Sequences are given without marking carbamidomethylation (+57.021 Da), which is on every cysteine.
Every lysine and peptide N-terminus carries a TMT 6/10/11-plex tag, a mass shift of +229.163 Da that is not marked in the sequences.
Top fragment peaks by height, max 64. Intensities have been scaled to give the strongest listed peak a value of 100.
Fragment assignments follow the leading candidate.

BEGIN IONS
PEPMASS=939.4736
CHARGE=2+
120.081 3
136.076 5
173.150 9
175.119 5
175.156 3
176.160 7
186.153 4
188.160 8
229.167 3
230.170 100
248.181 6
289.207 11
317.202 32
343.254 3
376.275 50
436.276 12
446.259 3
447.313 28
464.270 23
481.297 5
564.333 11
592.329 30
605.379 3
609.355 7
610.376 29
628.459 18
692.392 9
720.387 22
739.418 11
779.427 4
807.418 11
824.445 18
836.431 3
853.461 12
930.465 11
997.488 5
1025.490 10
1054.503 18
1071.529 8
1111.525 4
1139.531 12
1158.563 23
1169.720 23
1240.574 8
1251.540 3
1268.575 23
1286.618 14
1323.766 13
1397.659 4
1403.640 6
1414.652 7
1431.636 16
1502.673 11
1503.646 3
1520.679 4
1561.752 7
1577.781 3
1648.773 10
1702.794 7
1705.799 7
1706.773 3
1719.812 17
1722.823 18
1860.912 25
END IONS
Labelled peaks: 376.275 y1 +K | 447.313 y2 +A | 610.376 y3 +Y | 739.418 y4 +E | 853.461 y5 +N | 1071.529 y6 +W[Dioxidation] | 1158.563 y7 +S | 1286.618 y8 +Q | 1561.752 y10 +FQ | 317.202 b1 +S | 464.270 b2 +F | 592.329 b3 +Q | 720.387 b4 +Q | 807.418 b5 +S | 1025.490 b6 +W[Dioxidation] | 1139.531 b7 +N | 1268.575 b8 +E | 1431.636 b9 +Y | 1502.673 b10 +A | 836.431 y5-NH3 | 1054.503 y6-NH3 | 1397.659 y9-NH3 | 446.259 b2-H2O | 1251.540 b8-NH3 | 289.207 a1 | 436.276 a2 | 564.333 a3 | 692.392 a4 | 779.427 a5 | 997.488 a6 | 1240.574 a8 | 1403.640 a9 | 930.465 p-H2O²⁺ | 120.081 imm(F) | 136.076 imm(Y) | 230.170 tag ion
Proposed peptide: SFQQSW[Dioxidation]NEYAK (highly likely)
PTMs: dioxidation on W6; Formula: C79[13C]8H126N18[15N]2O26; Mass error: -1.8 ppm; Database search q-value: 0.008; Observed mass: 1876.933 Da

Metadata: Sample from Staphylococcus aureus. Digestion of the proteins employed trypsin. Instrument for these spectra: Q Exactive.